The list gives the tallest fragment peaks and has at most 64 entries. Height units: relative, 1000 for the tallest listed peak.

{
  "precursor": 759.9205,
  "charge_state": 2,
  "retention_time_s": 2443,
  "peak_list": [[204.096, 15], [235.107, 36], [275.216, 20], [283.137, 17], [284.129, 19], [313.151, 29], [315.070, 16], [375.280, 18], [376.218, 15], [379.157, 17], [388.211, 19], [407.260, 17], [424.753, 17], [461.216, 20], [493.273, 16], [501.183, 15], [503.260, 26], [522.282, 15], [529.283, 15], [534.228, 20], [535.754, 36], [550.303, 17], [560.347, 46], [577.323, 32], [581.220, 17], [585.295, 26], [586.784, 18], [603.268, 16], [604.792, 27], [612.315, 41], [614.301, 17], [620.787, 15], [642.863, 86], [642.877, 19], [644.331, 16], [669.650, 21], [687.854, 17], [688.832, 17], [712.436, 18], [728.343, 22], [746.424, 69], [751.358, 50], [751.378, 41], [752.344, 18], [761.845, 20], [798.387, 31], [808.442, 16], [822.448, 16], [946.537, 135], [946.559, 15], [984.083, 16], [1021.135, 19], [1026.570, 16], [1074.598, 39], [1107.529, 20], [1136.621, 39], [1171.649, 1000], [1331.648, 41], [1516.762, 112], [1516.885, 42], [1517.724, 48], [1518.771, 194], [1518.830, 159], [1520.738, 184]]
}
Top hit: AYIPQSLWADVKK
Confidence in the match: 0.99
Theoretical neutral mass: 1517.8242 Da
Backbone bonds with an ion: 6 of 12
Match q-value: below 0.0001
From protein: L-glutamate gamma-semialdehyde dehydrogenase (pruA, A0A3M7TFQ5)
Protein positions: 333-345
Organism: Chryseobacterium nematophagum
Residues whose order the peaks leave open: A1-Y2, S6-L7, A9-K13
Fragment annotation: {"y10": 1171.649, "precursor": 1518.830, "y8": 946.537, "y11^2+": 642.863, "y6": 746.424, "y5": 560.347, "int(PQSLW)": 612.315, "y9": 1074.598, "b2": 235.107, "y10-18^2+": 577.323, "int(PQS)": 313.151, "y9-17^2+": 529.283}

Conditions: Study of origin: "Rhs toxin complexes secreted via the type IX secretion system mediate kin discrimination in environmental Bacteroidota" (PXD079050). Taxon: Chryseobacterium nematophagum. The sample: material: culture supernatant (secreted proteins); time: overnight culture; extract: TCA precipitation. The proteins underwent trypsin digestion. MS/MS acquired on timsTOF HT.